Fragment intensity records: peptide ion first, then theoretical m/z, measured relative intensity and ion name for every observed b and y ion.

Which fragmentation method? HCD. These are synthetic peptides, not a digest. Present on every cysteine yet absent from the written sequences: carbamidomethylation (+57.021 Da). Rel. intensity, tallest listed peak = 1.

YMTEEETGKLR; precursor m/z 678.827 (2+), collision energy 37
m=175.119 i=0.30 = y1
m=287.687 i=0.02 = y5(2+)
m=288.203 i=0.07 = y2
m=295.111 i=0.20 = b2
m=396.159 i=0.06 = b3
m=416.298 i=0.04 = y3
m=416.730 i=0.02 = y7(2+)
m=473.319 i=0.20 = y4
m=481.251 i=0.04 = y8(2+)
m=531.775 i=0.06 = y9(2+)
m=574.367 i=0.41 = y5
m=597.295 i=0.03 = y10(2+)
m=703.410 i=0.38 = y6
m=832.452 i=0.61 = y7
m=961.495 i=0.36 = y8
m=1062.543 i=1.00 = y9
m=1193.583 i=0.15 = y10

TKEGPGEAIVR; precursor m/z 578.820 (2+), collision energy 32
m=175.119 i=0.12 = y1
m=230.150 i=0.27 = b2
m=274.187 i=0.02 = y2
m=359.193 i=0.20 = b3
m=371.216 i=0.02 = y7(2+)
m=416.214 i=0.04 = b4
m=458.309 i=0.09 = y4
m=528.296 i=0.17 = y10(2+)
m=587.351 i=0.04 = y5
m=644.373 i=0.05 = y6
m=741.425 i=0.27 = y7
m=798.447 i=0.75 = y8
m=927.489 i=1.00 = y9

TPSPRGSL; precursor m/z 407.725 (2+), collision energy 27
m=132.102 i=0.02 = y1
m=199.108 i=0.15 = b2
m=265.158 i=0.01 = y5(2+)
m=286.140 i=0.03 = b3
m=308.674 i=0.06 = y6(2+)
m=342.177 i=0.02 = b7(2+)
m=357.201 i=1.00 = y7(2+)
m=529.309 i=0.23 = y5
m=616.341 i=0.38 = y6
m=683.347 i=0.01 = b7
m=713.394 i=0.11 = y7

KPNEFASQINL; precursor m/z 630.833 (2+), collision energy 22
m=132.102 i=0.04 = y1
m=226.155 i=0.03 = b2
m=246.145 i=0.93 = y2
m=359.229 i=0.17 = y3
m=451.722 i=0.17 = b8(2+)
m=469.241 i=0.05 = b4
m=487.287 i=0.04 = y4
m=508.264 i=0.32 = b9(2+)
m=565.285 i=0.63 = b10(2+)
m=574.320 i=0.07 = y5
m=616.309 i=0.08 = b5
m=645.357 i=0.02 = y6
m=687.346 i=0.19 = b6
m=774.378 i=0.11 = b7
m=792.425 i=0.02 = y7
m=902.437 i=0.67 = b8
m=1015.521 i=1.00 = b9
m=1129.564 i=0.06 = b10